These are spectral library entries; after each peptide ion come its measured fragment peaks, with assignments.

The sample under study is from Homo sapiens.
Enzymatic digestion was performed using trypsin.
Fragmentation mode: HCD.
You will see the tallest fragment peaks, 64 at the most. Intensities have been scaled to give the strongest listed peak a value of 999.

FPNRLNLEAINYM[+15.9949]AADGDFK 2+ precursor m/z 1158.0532
107.05 16
120.08 34 imm. F
121.06 16
129.10 32 y1-H2O
136.08 26 imm. Y
147.11 46 y1
294.18 244 y2
310.51 23
359.12 26 internal-ADGD
466.23 194 y4
515.28 24 b4
581.26 104 y5
628.36 24 b5
632.55 16
641.85 45 b11^2
652.30 81 y6
718.81 24
723.33 78 y7
742.41 35 b6
749.32 17
796.90 17 b13^2
806.38 30
827.49 21 a7
855.49 47 b7
870.37 43 y8
914.48 20
970.46 17 y17-NH3^2
979.48 33
984.53 97 b8
1011.46 54 b18^2
1033.43 27 y9
1055.57 74 b9
1083.49 32
1084.52 35 y19^2
1085.03 34
1085.49 23
1101.04 36
1112.55 26
1117.06 91
1126.06 999 precursor-CH4SO^2
1140.66 37 a10
1141.05 24
1147.48 61 y10
1149.06 106 precursor-H2O^2
1168.65 149 b10
1196.56 26 y11-CH4SO
1260.55 25 y11
1282.70 77 b11
1331.60 29 y12
1334.37 16
1417.78 63
1445.76 71 b12
1468.26 16
1528.78 22
1529.78 24
1592.80 34 b13
1599.87 30
1670.88 33
1679.52 24
1734.86 49 b15
1785.91 54
1849.88 103 b16
1906.93 25 b17
1957.97 43
Estimated confidence: 90%

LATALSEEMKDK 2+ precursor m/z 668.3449
129.10 171 y1-H2O
130.09 55 y1-NH3
145.10 148 internal-AT-CO
147.11 73 y1
155.08 78 internal-AT-H2O
157.13 345 a2
173.09 233 internal-AT
185.13 341 b2
198.12 43
217.08 58 internal-SE
226.12 210
240.17 42
241.15 83
242.15 34
244.13 87 y2-H2O
253.19 31
260.14 74 internal-MK
262.14 191 y2
268.17 356 b3-H2O
286.18 269 b3
311.21 137
312.19 33
329.22 74 a4
339.20 256 b4-H2O
346.12 137 internal-SEE
357.21 126 b4
372.22 60 y3-H2O
375.17 32 internal-MKD
390.23 130 y3
407.27 32
408.22 35
424.29 48
425.28 43
433.70 53 y7^2
442.30 45
452.29 69 b5-H2O
477.17 62 internal-SEEM
486.20 36
490.24 150 y8^2
503.26 32 y4-H2O
521.28 207 y4
525.76 77 y9^2
567.28 98 y10-H2O^2
576.28 252 y10^2
602.80 71 y11-H2O^2
611.80 109 y11^2
632.31 72 y5-H2O
650.32 190 y5
659.34 82 precursor-H2O^2
720.29 115
761.35 59 y6-H2O
779.36 190 y6
815.36 36
833.37 66
848.38 63 y7-H2O
866.39 999 y7
904.41 35
961.47 57 y8-H2O
979.48 571 y8
1005.46 49
1032.50 31 y9-H2O
1050.51 286 y9
1151.56 248 y10
1222.60 45 y11
Estimated confidence: 99%

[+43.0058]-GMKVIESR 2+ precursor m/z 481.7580
104.05 185 imm. M
110.07 17
112.09 19 imm. R-NH3
113.07 67
122.08 57
129.10 999
136.08 27
158.09 26 y1-NH3
161.07 52
173.09 18
173.13 68
175.12 124 y1
182.19 177
183.15 32
189.07 18
199.18 32
201.12 52
215.05 20
245.12 36 y2-NH3
251.10 17
260.14 77 internal-MK
262.15 396 y2
296.20 25
317.16 36
343.14 23 b3-NH3
356.16 20
357.71 48 y6-NH3^2
358.22 17
360.17 41 b3
366.22 235 y6^2
366.69 128
366.73 34
367.20 17
391.19 144 y3
398.22 26
416.23 101
424.20 23
431.24 18 a4
431.74 38 y7^2
441.23 40 b4-H2O
442.21 44 b4-NH3
459.24 100 b4
460.25 406
473.25 74 precursor-NH3^2
474.73 19
501.74 21
504.28 677 y4
510.25 156
557.79 26
558.28 25
566.80 204
572.32 19 b5
601.33 16
603.35 940 y5
613.33 18
614.33 23
623.34 138
657.85 28
658.35 46
666.85 183
671.84 18
701.36 18 b6
722.38 23
731.44 296 y6
Estimated confidence: 99%

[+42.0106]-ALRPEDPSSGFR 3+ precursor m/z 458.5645
112.09 11 imm. R-NH3
114.06 67 b1
115.09 30
116.07 11
120.08 79 imm. F
157.10 43 internal-PS-CO
158.09 36 y1-NH3
167.06 11
167.08 19 internal-PS-H2O
175.12 91 y1
177.10 27
185.09 41 internal-PS
199.11 30
225.04 23
227.14 11 b2
239.09 34
253.17 106
254.16 23
270.19 50 internal-LR
299.06 24
305.16 33 y2-NH3
306.16 27
307.66 17
316.66 11 y6-H2O^2
322.19 31 y2
325.67 168 y6^2
342.13 132 internal-PED
362.18 29 y3-NH3
379.16 10 internal-SSGF
379.21 145 y3
383.24 176 b3
422.30 12
440.31 31
448.23 20 y4-H2O
449.22 26 y4-NH3
466.24 476 y4
468.30 38
496.29 22 internal-LRPE
498.23 74 internal-RPED
517.25 57
518.25 33
535.26 50 y5-H2O
536.26 22
553.27 394 y5
563.26 132
565.27 37 y10-H2O^2
574.28 49 y10^2
581.34 54 a5
609.34 152 b5
611.32 203
612.81 29
614.31 51
621.82 74 y11-H2O^2
626.36 26
630.82 119 y11^2
632.32 128 y6-H2O
650.33 256 y6
652.39 66
653.38 28
678.36 19
706.35 33 b6-H2O
724.36 999 b6
765.36 20 y7
890.44 35 b8-H2O
Estimated confidence: 99%

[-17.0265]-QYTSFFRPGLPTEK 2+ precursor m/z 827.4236
120.08 58 imm. F
129.10 191 y1-H2O
130.09 173 y1-NH3
136.08 48 imm. Y
147.11 263 y1
181.10 74 internal-PT-H2O
199.11 78 internal-PT
240.14 71
247.11 59 a2
258.15 249 y2-H2O
276.16 216 y2
310.14 120 internal-PTE-H2O
328.15 113 internal-PTE
337.07 40
376.15 137 b3
377.20 82 y3
387.19 85
417.18 43
427.16 210
445.17 240 b4-H2O
456.25 232 y4-H2O
463.18 99 b4
474.26 860 y4
519.28 67
522.80 39 y9^2
549.27 38
564.25 46
592.24 158 b5-H2O
596.33 46 y10^2
596.84 35
610.25 48 b5
639.85 92 y11^2
640.35 114 y11^2 iso1
678.31 36
690.37 90 y12^2
723.41 58 y7-H2O
741.42 365 y7
751.43 36
805.42 67
805.91 44
818.41 237 precursor-H2O^2
818.92 262 precursor-H2O^2 iso1
880.50 62 y8-NH3
885.43 56 a7
897.52 165 y8
898.39 78
913.42 423 b7
1027.57 46 y9-NH3
1037.54 37
1044.59 238 y9
1067.50 135 b9
1152.59 405 a10
1180.58 999 b10
1191.65 116 y10
1278.67 57
1334.66 48
1350.68 74 a12
1360.69 47 b12-H2O
1361.66 46 b12-NH3
1378.68 154 b12
1479.74 72 a13
1507.73 227 b13
1508.73 239 b13 iso1
1525.73 75
Estimated confidence: 99%

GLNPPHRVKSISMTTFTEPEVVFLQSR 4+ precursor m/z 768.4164
120.08 253 imm. F
143.12 92 a2
171.11 78 b2
175.12 78 y1
199.11 160 internal-EP-CO
227.10 467 internal-EP
231.12 37
262.15 118 y2
285.16 83 b3
326.17 219 internal-PEV
332.16 36 internal-ISM
375.22 34 y6^2
390.21 230 y3
425.24 80 internal-PEVV
503.30 326 y4
528.80 29 y9-H2O^2
534.63 34
537.80 604 y9^2
617.33 83
650.37 999 y5
660.35 76
668.37 74
709.39 33 b13^2
716.89 28
741.91 33
749.44 783 y6
759.92 112 b14^2
772.44 35
783.43 104
792.43 78
801.44 138 b15-H2O^2
810.45 220 b15^2
840.44 35
847.93 57
848.51 459 y7
856.96 89
857.45 152
865.97 32
874.98 83 b16-H2O^2
875.97 35
883.98 174 b16^2
916.49 28
917.51 33
925.50 222 b17-H2O^2
934.50 180 b17^2
959.54 28 y8-H2O
970.51 33
977.01 73
977.54 202 y8
979.53 30
981.01 33
981.52 64
990.02 216 b18-H2O^2
999.03 626 b18^2
1019.54 46
1074.60 813 y9
1103.06 47 b20-H2O^2
1104.08 32
1112.08 247 b20^2
1112.58 407 b20^2 iso1
1161.61 81 b21^2
1204.66 30
1211.65 78
1615.82 32
Estimated confidence: 99%